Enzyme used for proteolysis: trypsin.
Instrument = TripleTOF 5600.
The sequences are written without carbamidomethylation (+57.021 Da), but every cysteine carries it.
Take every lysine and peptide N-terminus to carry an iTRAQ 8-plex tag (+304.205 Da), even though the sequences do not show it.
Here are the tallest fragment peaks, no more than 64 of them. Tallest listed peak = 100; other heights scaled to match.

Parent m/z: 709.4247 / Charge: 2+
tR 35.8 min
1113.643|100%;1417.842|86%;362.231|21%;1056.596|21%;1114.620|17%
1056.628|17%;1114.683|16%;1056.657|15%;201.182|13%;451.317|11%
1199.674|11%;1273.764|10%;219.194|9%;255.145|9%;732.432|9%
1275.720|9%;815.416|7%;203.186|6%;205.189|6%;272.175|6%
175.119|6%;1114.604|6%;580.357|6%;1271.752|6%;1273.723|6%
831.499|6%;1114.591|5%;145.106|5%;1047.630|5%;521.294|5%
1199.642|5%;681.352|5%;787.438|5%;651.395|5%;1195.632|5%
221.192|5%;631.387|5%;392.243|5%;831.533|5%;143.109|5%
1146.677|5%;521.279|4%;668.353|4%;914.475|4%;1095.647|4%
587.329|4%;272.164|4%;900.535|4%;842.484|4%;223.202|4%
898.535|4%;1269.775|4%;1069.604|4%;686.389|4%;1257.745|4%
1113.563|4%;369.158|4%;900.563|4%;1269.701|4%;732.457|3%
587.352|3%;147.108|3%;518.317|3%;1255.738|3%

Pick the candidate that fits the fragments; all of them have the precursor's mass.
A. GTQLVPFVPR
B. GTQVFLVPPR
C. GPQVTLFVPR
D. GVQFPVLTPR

Answer: C, GPQVTLFVPR.

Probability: 99%
Interpreted peaks: 175.119 -> y1, 255.145 -> y2-NH3, 272.175 -> y2, 362.231 -> b1, 518.317 -> y4, 587.352 -> b3, 631.387 -> y5, 732.432 -> y6, 831.499 -> y7, 900.535 -> b6, 1047.630 -> b7, 1056.628 -> y9, 1146.677 -> b8, 1417.842 -> p